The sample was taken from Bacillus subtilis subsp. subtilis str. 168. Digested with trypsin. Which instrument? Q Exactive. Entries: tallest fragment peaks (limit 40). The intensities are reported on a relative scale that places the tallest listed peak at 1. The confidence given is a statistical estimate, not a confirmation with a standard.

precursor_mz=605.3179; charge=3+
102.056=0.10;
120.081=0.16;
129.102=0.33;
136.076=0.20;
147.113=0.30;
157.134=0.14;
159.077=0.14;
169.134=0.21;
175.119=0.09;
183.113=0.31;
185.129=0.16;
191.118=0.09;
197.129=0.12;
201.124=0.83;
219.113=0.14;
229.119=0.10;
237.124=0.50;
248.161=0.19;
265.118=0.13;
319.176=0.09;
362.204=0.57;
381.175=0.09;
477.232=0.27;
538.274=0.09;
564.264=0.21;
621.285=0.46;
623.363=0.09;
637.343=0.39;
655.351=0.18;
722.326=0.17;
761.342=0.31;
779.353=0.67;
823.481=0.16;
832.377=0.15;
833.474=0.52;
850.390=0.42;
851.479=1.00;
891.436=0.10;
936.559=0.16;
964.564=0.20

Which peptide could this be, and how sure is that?
EVNGRVPVIAGTGSN[+0.9840]NTK, 90%; or EVNGRVPVIAGTGSNN[+0.9840]TK, 10%
Too few site-determining ions to place the modification firmly.

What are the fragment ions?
{"a1+": 102.056, "y1-H2O+": 129.102, "y1+": 147.113, "int. IA-CO": 157.134, "int. GT": 159.077, "int. VP-CO": 169.134, "int. IA": 185.129, "int. VP": 197.129, "a2+": 201.124, "b2+": 229.119, "y2+": 248.161, "b6-H2O++": 319.176, "y3+": 362.204, "y8-H2O++": 381.175, "y4+": 477.232, "b5-H2O+": 538.274, "y5+": 564.264, "y6+": 621.285, "b6-H2O+": 637.343, "b6+": 655.351, "y8-H2O+": 761.342, "y8+": 779.353, "a8+": 823.481, "y9-H2O+": 832.377, "y9+": 850.390, "b8+": 851.479, "a9+": 936.559, "b9+": 964.564}

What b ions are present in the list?
b2, b6, b8 and b9.

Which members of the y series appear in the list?
y1, y2, y3, y4, y5, y6, y8 and y9.

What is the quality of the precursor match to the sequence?
Expected m/z 605.3183; deviation -0.6 ppm.